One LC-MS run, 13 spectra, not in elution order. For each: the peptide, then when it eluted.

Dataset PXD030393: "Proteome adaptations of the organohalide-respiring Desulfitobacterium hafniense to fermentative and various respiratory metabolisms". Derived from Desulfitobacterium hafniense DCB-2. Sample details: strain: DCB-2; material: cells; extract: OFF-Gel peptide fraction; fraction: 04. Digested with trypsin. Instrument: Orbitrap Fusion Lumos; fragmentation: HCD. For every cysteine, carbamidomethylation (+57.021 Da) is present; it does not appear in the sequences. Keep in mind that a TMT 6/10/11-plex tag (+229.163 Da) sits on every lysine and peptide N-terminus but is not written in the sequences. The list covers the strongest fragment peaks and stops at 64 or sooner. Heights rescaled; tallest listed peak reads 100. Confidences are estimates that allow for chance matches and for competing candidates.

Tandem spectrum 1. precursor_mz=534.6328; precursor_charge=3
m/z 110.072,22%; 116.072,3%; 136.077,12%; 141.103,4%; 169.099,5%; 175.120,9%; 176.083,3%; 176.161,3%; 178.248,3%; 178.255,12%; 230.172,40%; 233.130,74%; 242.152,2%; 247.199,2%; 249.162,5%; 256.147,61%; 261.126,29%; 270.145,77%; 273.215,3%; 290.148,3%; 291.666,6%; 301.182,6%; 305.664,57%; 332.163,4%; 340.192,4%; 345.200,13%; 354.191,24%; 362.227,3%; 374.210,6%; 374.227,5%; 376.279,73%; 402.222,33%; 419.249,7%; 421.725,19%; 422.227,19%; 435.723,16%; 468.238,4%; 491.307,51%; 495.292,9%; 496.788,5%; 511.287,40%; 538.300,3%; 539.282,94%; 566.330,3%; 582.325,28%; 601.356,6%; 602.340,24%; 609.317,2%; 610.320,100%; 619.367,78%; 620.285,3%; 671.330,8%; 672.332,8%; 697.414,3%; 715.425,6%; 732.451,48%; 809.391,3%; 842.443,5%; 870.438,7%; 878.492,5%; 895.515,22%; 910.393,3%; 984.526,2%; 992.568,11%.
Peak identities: y1 = 376.279; y2 = 491.307; y3 = 619.367; y4 = 732.451; y5 = 895.515; y6 = 992.568; y6^2+ = 496.788; b1 = 345.200; b2 = 402.222; b3 = 539.282; b3^2+ = 270.145; b4 = 610.320; b4^2+ = 305.664; b5^2+ = 354.191; b6 = 870.438; b6^2+ = 435.723; y3-H2O = 601.356; y3-NH3 = 602.340; y3-H2O^2+ = 301.182; y4-NH3 = 715.425; y5-NH3 = 878.492; a2 = 374.227; a3 = 511.287; a4 = 582.325; a6 = 842.443; int AP-CO = 141.103; int AP = 169.099; int PY-CO = 233.130; int LQ = 242.152; int PY = 261.126; int APY = 332.163; int PYL = 374.210; immonium H = 110.072; immonium Y = 136.077; whole tag = 230.172
Match: DGHAPYLQDK (high, 99%)
tR = 63.4 min

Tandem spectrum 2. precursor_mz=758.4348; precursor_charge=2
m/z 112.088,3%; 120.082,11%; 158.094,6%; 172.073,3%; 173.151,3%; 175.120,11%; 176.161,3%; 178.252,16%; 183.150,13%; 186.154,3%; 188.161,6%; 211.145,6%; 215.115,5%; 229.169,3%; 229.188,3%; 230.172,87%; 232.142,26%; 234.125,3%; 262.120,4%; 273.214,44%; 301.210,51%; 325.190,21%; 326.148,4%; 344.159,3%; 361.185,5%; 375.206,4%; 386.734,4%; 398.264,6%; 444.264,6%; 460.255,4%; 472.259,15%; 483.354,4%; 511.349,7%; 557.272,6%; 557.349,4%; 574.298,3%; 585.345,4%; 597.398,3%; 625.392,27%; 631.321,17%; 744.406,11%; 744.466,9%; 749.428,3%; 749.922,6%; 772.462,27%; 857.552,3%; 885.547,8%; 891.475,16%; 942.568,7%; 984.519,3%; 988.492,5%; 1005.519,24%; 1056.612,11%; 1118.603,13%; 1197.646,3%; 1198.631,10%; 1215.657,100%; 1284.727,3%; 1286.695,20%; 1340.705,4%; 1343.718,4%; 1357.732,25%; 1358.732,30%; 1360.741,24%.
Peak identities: y1 = 175.120; y2 = 232.142; y3 = 361.185; y4 = 460.255; y5 = 574.298; y6 = 631.321; y7 = 744.406; y8 = 891.475; y9 = 1005.519; y10 = 1118.603; y11 = 1215.657; b1 = 301.210; b2 = 398.264; b3 = 511.349; b4 = 625.392; b5 = 772.462; b6 = 885.547; b7 = 942.568; b8 = 1056.612; b10 = 1284.727; y1-NH3 = 158.094; y2-NH3 = 215.115; y3-NH3 = 344.159; y5-NH3 = 557.272; y9-NH3 = 988.492; y11-H2O = 1197.646; y11-NH3 = 1198.631; a1 = 273.214; a3 = 483.354; a4 = 597.398; a5 = 744.466; a6 = 857.552; prec-H2O^2+ = 749.428; prec-NH3^2+ = 749.922; int GN = 172.073; int PL-CO = 183.150; int PL = 211.145; int NF-CO = 234.125; int NF = 262.120; int PLN = 325.190; int LNF = 375.206; int PLNF = 472.259; int PLNFI = 585.345; immonium R-NH3 = 112.088; immonium F = 120.082; whole tag = 230.172
Match: APLNFIGNVEGR (high, 99%)
tR = 96.8 min

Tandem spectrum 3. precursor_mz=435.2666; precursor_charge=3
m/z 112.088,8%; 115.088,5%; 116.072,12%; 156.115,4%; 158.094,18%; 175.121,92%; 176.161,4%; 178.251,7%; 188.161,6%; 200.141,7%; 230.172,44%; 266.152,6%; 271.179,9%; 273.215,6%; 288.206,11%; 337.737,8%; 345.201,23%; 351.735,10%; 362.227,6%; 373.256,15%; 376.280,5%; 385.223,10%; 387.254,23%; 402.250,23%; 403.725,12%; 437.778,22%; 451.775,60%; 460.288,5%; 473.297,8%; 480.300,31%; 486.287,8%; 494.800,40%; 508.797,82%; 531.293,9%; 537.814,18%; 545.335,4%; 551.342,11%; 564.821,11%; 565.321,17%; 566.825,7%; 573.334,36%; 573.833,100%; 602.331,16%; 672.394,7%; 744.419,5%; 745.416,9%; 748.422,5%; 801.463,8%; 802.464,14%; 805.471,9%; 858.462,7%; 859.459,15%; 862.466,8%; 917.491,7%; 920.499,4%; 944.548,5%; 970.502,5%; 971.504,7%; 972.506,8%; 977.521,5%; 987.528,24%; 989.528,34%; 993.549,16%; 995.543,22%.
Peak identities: y1 = 175.121; y2 = 288.206; y3 = 402.250; y4 = 531.293; y4^2+ = 266.152; y5 = 602.331; y6^2+ = 480.300; b1 = 345.201; b2^2+ = 351.735; b3^2+ = 387.254; b4^2+ = 451.775; b5^2+ = 508.797; y1-NH3 = 158.094; y2-NH3 = 271.179; y3-NH3 = 385.223; int KAEN = 672.394; immonium R-NH3 = 112.088; whole tag = 230.172
Match: DKAENIR (high, 99%)
tR = 49.4 min

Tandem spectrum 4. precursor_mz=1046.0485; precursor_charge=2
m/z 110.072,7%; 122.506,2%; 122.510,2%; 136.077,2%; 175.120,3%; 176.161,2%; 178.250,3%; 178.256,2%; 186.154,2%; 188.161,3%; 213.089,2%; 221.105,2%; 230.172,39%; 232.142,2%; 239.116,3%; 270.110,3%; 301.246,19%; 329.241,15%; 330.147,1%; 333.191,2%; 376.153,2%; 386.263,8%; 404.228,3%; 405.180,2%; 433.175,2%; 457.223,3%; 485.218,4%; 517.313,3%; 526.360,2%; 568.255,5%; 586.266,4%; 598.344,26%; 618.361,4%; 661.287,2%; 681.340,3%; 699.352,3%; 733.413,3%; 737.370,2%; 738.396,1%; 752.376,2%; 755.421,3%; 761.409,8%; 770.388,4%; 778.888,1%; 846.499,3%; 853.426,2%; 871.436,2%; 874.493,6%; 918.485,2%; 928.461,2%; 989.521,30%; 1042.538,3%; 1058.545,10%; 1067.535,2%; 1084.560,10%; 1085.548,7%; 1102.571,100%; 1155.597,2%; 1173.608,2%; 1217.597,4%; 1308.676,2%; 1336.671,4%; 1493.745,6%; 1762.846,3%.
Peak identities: y1 = 175.120; y2 = 232.142; y3 = 333.191; y4 = 404.228; y5 = 517.313; y6 = 618.361; y7 = 755.421; y8 = 918.485; y10 = 1102.571; y11 = 1217.597; y13 = 1493.745; y15^2+ = 853.426; y16 = 1762.846; b1 = 329.241; b2 = 386.263; b4 = 598.344; b5 = 761.409; b6 = 874.493; b7 = 989.521; b9 = 1173.608; b10 = 1336.671; b11^2+ = 737.370; y7-NH3 = 738.396; y10-H2O = 1084.560; y10-NH3 = 1085.548; b9-H2O = 1155.597; b12-H2O^2+ = 778.888; a1 = 301.246; a5 = 733.413; a6 = 846.499; a10 = 1308.676; int PD = 213.089; int HT-H2O = 221.105; int HT = 239.116; int GPD = 270.110; int PDY = 376.153; int GPDY = 433.175; int PSYH = 485.218; int PSYHT = 586.266; int PSYHTL = 699.352; immonium H = 110.072; immonium Y = 136.077; whole tag = 230.172
Match: VGPDYIDPSYHTLATGR (high, 99%)
tR = 82.7 min

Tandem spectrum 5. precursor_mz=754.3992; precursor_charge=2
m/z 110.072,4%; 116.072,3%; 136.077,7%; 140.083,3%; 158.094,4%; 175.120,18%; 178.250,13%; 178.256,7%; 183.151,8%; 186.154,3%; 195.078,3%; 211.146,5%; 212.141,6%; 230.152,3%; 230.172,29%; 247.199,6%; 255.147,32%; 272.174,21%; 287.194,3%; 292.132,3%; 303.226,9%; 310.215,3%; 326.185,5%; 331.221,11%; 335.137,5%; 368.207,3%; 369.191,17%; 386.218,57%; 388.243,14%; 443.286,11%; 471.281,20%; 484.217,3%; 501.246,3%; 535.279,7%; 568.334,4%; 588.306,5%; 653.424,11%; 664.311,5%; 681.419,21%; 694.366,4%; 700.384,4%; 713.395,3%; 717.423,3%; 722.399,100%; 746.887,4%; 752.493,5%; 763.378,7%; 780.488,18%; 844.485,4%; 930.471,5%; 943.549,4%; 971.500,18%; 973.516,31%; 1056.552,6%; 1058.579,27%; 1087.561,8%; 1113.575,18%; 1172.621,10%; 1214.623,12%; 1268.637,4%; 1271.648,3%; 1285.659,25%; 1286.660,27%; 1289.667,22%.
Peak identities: y1 = 175.120; y2 = 272.174; y3 = 386.218; y4 = 501.246; y5 = 664.311; y6 = 763.378; y8 = 973.516; b1 = 331.221; b2 = 388.243; b3 = 535.279; b6 = 844.485; y1-NH3 = 158.094; y2-NH3 = 255.147; y3-H2O = 368.207; y3-NH3 = 369.191; y4-NH3 = 484.217; y9-CH4SO = 1056.552; y10-CH4SO = 1113.575; b3-CH4SO = 471.281; b4-CH4SO = 568.334; b5-CH4SO = 681.419; b6-CH4SO = 780.488; b7-CH4SO = 943.549; b8-CH4SO = 1058.579; b9-CH4SO = 1172.621; a1 = 303.226; prec-CH4SO^2+ = 722.399; int PIV = 310.215; int PIVYD = 588.306; immonium Y = 136.077; whole tag = 230.172
Match: TGM[+15.9949]PIVYDNPR (high, 99%)
tR = 65.6 min

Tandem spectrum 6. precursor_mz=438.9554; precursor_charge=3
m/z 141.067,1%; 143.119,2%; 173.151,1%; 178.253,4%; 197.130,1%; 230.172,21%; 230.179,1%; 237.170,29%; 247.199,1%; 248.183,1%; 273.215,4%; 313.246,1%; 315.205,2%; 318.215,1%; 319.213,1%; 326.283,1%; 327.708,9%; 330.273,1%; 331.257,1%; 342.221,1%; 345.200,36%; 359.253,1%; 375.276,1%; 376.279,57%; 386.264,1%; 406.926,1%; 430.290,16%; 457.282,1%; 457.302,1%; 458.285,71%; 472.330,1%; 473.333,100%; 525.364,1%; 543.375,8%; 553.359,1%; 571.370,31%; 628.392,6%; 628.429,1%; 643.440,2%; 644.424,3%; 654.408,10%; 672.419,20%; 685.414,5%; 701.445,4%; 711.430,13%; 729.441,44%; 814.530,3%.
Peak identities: y1 = 376.279; y2 = 473.333; y2^2+ = 237.170; y4 = 643.440; b1 = 345.200; b2 = 458.285; b3 = 571.370; b4 = 672.419; b5 = 729.441; y1-NH3 = 359.253; b3-H2O = 553.359; b4-H2O = 654.408; b5-H2O = 711.430; a2 = 430.290; a3 = 543.375; a4 = 644.424; a5 = 701.445; whole tag = 230.172
Match: DLLTGLPK (high, 99%)
tR = 96.1 min

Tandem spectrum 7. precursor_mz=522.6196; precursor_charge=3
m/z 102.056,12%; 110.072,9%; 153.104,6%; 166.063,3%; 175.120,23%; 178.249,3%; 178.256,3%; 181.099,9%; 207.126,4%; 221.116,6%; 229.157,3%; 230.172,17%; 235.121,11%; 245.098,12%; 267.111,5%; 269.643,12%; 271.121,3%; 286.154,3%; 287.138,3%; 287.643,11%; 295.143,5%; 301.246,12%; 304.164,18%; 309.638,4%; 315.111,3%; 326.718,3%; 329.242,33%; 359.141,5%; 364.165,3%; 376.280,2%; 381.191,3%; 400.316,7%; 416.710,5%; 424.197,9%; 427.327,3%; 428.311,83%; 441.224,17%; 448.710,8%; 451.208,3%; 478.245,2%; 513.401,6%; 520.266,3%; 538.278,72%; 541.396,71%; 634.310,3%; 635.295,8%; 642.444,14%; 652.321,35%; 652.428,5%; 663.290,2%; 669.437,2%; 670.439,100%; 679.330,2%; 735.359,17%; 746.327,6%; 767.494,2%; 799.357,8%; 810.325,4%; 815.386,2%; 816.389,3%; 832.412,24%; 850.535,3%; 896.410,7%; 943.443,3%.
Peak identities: y1 = 175.120; y2 = 304.164; y3 = 441.224; y3^2+ = 221.116; y4 = 538.278; y4^2+ = 269.643; y5 = 652.321; y6 = 799.357; y7 = 896.410; y7^2+ = 448.710; b1 = 329.242; b2 = 428.311; b3 = 541.396; b4 = 670.439; b5 = 767.494; y2-H2O = 286.154; y2-NH3 = 287.138; y3-NH3 = 424.197; y4-H2O = 520.266; y5-H2O = 634.310; y5-NH3 = 635.295; y6-CH4SO = 735.359; y7-CH4SO = 832.412; y7-CH4SO^2+ = 416.710; b4-H2O = 652.428; b6-CH4SO = 850.535; a1 = 301.246; a2 = 400.316; a3 = 513.401; a4 = 642.444; int PH-CO = 207.126; int PH = 235.121; int PM[+15.9949] = 245.098; int HE = 267.111; int PM[+15.9949]N = 359.141; int PHE = 364.165; immonium E = 102.056; immonium H = 110.072; whole tag = 230.172
Match: VVLEPM[+15.9949]NPHER (high, 99%)
tR = 63.0 min

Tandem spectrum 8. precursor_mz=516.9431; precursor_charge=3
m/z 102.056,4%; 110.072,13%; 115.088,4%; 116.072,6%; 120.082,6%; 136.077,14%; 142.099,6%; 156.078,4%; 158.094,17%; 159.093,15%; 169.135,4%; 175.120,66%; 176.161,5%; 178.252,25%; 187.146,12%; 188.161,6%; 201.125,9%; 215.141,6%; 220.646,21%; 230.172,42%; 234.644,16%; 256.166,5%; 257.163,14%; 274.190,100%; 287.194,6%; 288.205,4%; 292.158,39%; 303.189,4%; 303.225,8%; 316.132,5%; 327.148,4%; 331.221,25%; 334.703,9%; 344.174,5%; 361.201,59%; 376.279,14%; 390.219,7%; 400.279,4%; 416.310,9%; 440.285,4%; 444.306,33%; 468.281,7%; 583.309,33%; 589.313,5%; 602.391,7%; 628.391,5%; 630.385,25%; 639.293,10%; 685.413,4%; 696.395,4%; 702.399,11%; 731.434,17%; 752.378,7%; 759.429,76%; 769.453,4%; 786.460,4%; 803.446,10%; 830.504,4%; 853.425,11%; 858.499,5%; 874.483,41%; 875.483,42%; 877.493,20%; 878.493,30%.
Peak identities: y1 = 175.120; y2 = 361.201; y4 = 639.293; y5 = 752.378; y6 = 853.425; b1 = 331.221; b2 = 468.281; b2^2+ = 234.644; b3 = 583.309; b3^2+ = 292.158; b4 = 696.395; y1-NH3 = 158.094; y2-NH3 = 344.174; b5-H2O^2+ = 390.219; a1 = 303.225; a2 = 440.285; immonium H = 110.072; immonium Y = 136.077; immonium W = 159.093; whole tag = 230.172
Match: THDITIYDWR (high, 99%)
tR = 81.5 min

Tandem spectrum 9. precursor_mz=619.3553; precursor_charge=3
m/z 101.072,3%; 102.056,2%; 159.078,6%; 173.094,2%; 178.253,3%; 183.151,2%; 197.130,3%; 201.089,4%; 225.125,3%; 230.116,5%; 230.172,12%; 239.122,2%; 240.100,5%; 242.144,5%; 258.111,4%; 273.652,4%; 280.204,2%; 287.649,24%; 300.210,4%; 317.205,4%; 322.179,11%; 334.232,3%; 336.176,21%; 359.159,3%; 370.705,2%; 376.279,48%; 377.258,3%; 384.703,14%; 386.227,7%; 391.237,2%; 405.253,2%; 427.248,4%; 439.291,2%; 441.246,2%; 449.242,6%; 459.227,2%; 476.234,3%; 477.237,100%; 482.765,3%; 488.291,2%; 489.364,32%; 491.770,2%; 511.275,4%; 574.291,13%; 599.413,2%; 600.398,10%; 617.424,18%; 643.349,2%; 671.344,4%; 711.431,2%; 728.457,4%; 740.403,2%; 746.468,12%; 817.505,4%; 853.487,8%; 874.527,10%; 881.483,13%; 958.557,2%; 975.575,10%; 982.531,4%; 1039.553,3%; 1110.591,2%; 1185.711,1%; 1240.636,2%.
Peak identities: y1 = 376.279; y2 = 489.364; y3 = 617.424; y4 = 746.468; y5 = 817.505; y6 = 874.527; y7 = 975.575; y7^2+ = 488.291; y9 = 1185.711; b1 = 317.205; b2 = 477.237; b3 = 574.291; b4 = 671.344; b6 = 881.483; b7 = 982.531; b8 = 1039.553; b9 = 1110.591; y3-H2O = 599.413; y3-NH3 = 600.398; y4-H2O = 728.457; y7-NH3 = 958.557; b2-H2O = 459.227; a2 = 449.242; a4 = 643.349; a6 = 853.487; int TG = 159.078; int AE-CO = 173.094; int AE = 201.089; int TGA = 230.116; int EQ-H2O = 240.100; int EQ = 258.111; int TGAE = 359.159; int PPPI = 405.253; immonium Q = 101.072; immonium E = 102.056; whole tag = 230.172
Match: SCPPPITGAEQLK (high, 99%)
tR = 80.5 min

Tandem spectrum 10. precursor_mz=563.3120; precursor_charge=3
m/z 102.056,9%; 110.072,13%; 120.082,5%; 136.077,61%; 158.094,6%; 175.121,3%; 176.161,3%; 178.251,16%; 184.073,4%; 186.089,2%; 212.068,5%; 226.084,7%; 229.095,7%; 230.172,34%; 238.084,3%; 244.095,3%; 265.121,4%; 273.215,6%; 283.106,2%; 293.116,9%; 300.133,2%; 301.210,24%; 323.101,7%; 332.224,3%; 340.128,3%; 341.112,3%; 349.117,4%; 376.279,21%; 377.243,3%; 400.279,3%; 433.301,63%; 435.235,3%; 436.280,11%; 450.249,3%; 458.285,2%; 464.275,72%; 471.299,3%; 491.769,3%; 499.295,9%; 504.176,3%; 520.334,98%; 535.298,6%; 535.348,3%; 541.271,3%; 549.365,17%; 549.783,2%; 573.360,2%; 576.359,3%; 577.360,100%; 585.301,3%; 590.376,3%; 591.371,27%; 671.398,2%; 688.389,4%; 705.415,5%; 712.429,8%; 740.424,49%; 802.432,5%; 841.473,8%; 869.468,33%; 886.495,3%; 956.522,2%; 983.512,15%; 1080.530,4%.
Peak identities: y1 = 376.279; y2 = 433.301; y3 = 520.334; y4 = 591.371; y5 = 705.415; b1 = 301.210; b2 = 464.275; b3 = 577.360; b4 = 740.424; b5 = 869.468; b6 = 983.512; y4-H2O = 573.360; y5-NH3 = 688.389; y6-NH3 = 802.432; b7-NH3 = 1080.530; a1 = 273.215; a2 = 436.280; a3 = 549.365; a4 = 712.429; a5 = 841.473; int NA-CO = 158.094; int NA = 186.089; int EN-H2O = 226.084; int NN = 229.095; int EN = 244.095; int YE-CO = 265.121; int YE = 293.116; int NNA = 300.133; immonium E = 102.056; immonium Y = 136.077; whole tag = 230.172
Match: AYIYENNASGK (high, 99%)
tR = 71.4 min

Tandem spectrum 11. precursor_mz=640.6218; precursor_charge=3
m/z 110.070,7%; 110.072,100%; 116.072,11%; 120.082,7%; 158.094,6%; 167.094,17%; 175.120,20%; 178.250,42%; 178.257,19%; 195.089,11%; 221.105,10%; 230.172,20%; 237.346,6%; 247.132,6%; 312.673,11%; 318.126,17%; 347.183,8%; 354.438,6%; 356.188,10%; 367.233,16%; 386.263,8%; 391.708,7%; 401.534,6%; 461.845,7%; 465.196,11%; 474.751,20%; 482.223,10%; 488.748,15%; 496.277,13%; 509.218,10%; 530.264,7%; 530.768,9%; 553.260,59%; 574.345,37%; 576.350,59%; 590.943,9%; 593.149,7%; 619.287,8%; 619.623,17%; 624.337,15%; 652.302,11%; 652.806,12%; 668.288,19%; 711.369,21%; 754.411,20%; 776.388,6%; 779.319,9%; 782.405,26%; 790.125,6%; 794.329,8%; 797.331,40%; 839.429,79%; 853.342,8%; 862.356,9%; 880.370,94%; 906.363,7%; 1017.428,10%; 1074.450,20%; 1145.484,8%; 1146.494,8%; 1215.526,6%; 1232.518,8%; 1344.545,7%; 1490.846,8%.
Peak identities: y1 = 175.120; y3 = 482.223; y4 = 553.260; y5 = 668.288; y6 = 797.331; b1 = 367.233; b2 = 496.277; b3 = 624.337; b3^2+ = 312.673; b4 = 711.369; b4^2+ = 356.188; b5 = 782.405; b5^2+ = 391.708; b6 = 839.429; b7^2+ = 488.748; y1-NH3 = 158.094; y2-NH3 = 318.126; y3-NH3 = 465.196; y6-H2O = 779.319; y7-CH4SO = 880.370; y8-CH4SO = 1017.428; y9-CH4SO = 1074.450; y10-CH4SO = 1145.484; y11-CH4SO = 1232.518; b4-H2O^2+ = 347.183; a5 = 754.411; prec-CH4SO^3+ = 619.287; int GH-CO = 167.094; int GH = 195.089; immonium H = 110.072; immonium F = 120.082; whole tag = 230.172; prec-CH4SO^3+ M+1 = 619.623; y10-CH4SO M+1 = 1146.494
Match: HEQSAGHM[+15.9949]EDAFCR (high, 99%)
tR = 43.1 min

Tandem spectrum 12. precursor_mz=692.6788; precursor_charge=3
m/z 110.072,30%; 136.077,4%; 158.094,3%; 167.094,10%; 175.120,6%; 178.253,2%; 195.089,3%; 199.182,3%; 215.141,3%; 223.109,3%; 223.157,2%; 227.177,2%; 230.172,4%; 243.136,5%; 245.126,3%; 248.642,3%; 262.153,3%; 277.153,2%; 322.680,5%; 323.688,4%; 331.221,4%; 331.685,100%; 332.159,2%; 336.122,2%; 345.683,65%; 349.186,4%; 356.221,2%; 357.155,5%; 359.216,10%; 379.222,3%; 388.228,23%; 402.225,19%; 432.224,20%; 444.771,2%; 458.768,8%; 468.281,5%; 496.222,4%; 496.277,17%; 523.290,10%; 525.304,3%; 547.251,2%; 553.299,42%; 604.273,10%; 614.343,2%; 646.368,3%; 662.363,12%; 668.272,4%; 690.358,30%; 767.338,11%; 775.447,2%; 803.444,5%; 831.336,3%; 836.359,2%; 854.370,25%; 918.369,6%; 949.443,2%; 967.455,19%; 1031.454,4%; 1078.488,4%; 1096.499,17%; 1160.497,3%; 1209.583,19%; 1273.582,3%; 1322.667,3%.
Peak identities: y1 = 175.120; y2 = 262.153; y3 = 349.186; y4 = 496.222; y6 = 668.272; y7 = 831.336; y8 = 918.369; y9 = 1031.454; y10 = 1160.497; y11 = 1273.582; b1 = 359.216; b2 = 496.277; b2^2+ = 248.642; b3 = 553.299; b3^2+ = 277.153; b4 = 690.358; b4^2+ = 345.683; b5 = 803.444; b5^2+ = 402.225; b6^2+ = 458.768; b7^2+ = 523.290; y1-NH3 = 158.094; y2-NH3 = 245.126; y3-NH3 = 332.159; y4-CH4SO = 432.224; y5-CH4SO = 547.251; y6-CH4SO = 604.273; y7-CH4SO = 767.338; y8-CH4SO = 854.370; y9-CH4SO = 967.455; y10-CH4SO = 1096.499; y11-CH4SO = 1209.583; y12-CH4SO = 1322.667; b9-H2O^2+ = 614.343; a1 = 331.221; a2 = 468.281; a3 = 525.304; a4 = 662.363; a5 = 775.447; int HG-CO = 167.094; int HG = 195.089; int IL-CO = 199.182; int LE-CO = 215.141; int IL = 227.177; int LE = 243.136; int YGD = 336.122; int ILE = 356.221; immonium H = 110.072; immonium Y = 136.077; whole tag = 230.172
Match: EHGHILELSYGDM[+15.9949]SSR (high, 99%)
tR = 67.1 min

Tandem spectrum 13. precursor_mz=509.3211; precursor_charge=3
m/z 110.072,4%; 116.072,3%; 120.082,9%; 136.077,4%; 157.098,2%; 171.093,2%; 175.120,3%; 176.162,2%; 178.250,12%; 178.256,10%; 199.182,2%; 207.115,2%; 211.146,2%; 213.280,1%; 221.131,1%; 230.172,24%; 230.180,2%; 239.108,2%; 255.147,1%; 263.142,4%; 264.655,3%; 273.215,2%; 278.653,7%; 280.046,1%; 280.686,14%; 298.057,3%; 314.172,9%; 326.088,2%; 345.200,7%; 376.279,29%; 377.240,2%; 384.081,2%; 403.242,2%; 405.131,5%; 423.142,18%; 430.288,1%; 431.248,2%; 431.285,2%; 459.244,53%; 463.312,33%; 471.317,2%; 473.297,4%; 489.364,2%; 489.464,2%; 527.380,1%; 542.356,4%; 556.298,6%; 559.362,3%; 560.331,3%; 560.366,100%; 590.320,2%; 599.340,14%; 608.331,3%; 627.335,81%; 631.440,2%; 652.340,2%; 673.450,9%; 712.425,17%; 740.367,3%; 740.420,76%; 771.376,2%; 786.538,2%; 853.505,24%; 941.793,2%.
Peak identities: y1 = 376.279; y2 = 463.312; y3 = 560.366; y3^2+ = 280.686; y4 = 673.450; y5 = 786.538; b1 = 345.200; b2 = 459.244; b3 = 556.298; b4 = 627.335; b5 = 740.420; b6 = 853.505; y3-H2O = 542.356; a2 = 431.248; a4 = 599.340; a5 = 712.425; int LP = 211.146; whole tag = 230.172
Match: DNPAIILPSK (high, 99%)
tR = 89.7 min